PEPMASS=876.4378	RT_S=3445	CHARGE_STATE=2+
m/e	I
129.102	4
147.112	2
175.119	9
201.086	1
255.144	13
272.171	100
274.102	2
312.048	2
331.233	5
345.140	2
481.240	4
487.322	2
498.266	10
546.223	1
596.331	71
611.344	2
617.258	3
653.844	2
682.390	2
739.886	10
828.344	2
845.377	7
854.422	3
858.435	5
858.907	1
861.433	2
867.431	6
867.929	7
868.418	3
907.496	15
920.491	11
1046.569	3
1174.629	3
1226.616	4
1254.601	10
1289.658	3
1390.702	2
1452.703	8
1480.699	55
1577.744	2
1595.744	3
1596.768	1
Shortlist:
#1 SGEATDGARPQALPEPR - 0.99
Modified residues: none; Theoretical neutral mass: 1750.8598 Da; Error: +0.7 ppm; Explained intensity: 88%; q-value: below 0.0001; Order not shown by the fragments: S1-E3, G7-R9, P10-Q11, P14-E15
Peak labels:
y1+: 175.12
internal EA: 201.09
y2-NH3+: 255.14
y2+: 272.17
b3+: 274.10
b4+: 345.14
y4-NH3+: 481.24
y4+: 498.27
y11++: 596.33
y5+: 611.34
y12++: 653.84
y6+: 682.39
y14++: 739.89
b9-NH3+: 828.34
b9+: 845.38
p-H2O++: 867.43
p-NH3++: 867.93
y8+: 907.50
y9-NH3+: 1046.57
y11-NH3+: 1174.63
a13+: 1226.62
b13+: 1254.60
y12-NH3+: 1289.66
y13-NH3+: 1390.70
a15+: 1452.70
b15+: 1480.70
b16+: 1577.74

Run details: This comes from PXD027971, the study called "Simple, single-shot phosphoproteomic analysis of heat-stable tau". Species listed for the study: Macaca mulatta and Rattus norvegicus. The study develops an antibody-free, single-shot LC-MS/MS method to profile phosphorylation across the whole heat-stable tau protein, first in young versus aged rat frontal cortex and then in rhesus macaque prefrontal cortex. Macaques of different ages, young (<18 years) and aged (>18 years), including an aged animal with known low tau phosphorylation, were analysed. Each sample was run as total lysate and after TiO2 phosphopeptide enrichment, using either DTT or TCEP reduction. Recorded for this sample: material: dorsolateral prefrontal cortex; time: 25.3 years of age; age group: aged; extract: heat-stable fraction, total lysate (unenriched). For digestion, trypsin was used. MS instrument: Q Exactive.